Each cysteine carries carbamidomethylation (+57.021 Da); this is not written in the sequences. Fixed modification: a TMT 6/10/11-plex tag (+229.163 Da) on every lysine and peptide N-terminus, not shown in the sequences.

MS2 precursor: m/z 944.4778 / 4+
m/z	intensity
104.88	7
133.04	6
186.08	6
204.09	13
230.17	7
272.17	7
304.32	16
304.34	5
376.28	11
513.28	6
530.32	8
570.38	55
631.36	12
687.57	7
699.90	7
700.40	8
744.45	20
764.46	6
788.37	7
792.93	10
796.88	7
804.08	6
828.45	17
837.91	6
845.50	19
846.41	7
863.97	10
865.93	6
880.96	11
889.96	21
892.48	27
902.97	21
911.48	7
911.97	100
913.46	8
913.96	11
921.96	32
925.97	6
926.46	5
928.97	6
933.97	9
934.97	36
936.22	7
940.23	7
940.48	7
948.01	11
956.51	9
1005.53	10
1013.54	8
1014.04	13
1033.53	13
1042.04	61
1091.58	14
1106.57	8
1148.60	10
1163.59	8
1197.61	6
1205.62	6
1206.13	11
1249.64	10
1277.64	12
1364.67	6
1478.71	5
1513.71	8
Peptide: QTATLTCTGNSN(deam)IVGNQGAAWLQQHQGHPPK via the M+1 peak
ID confidence: 50%
Other candidates: QTATLTCTGNSN(deam)IVGN(deam)QGAAWLQQHQGHPPK - 20%; QTATLTCTGNSNIVGN(deam)Q(deam)GAAWLQQHQGHPPK - 5%
Measured neutral mass: 3773.882 Da (M+1 peak)
Fragment annotation (first sequence): [(376.28, "y1+"), (570.38, "y3+"), (764.46, "y5+"), (699.90, "y10++"), (792.93, "y11++"), (828.45, "y12++"), (863.97, "y13++"), (892.48, "y14++"), (956.51, "y15++"), (1013.54, "y16++"), (1042.04, "y17++"), (1091.58, "y18++"), (804.08, "y20+++"), (530.32, "b3+"), (631.36, "b4+"), (744.45, "b5+"), (845.50, "b6+"), (1005.53, "b7+"), (1106.57, "b8+"), (1163.59, "b9+"), (1277.64, "b10+"), (1364.67, "b11+"), (948.01, "y15-NH3++"), (1033.53, "y17-NH3++"), (1249.64, "a10+"), (133.04, "Imm-C(cam)"), (230.17, "intact tag"), (700.40, "y10++ iso1"), (1014.04, "y16++ iso1")]

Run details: Sampled organism(s): Homo sapiens. Experimental condition: material: blood plasma; extract: HILIC-enriched N-glycopeptides, deglycosylated with PNGase F; mixed groups: stage I lung adenocarcinoma and healthy controls. The enzyme used for digestion was trypsin. Setup: Q Exactive HF, HCD.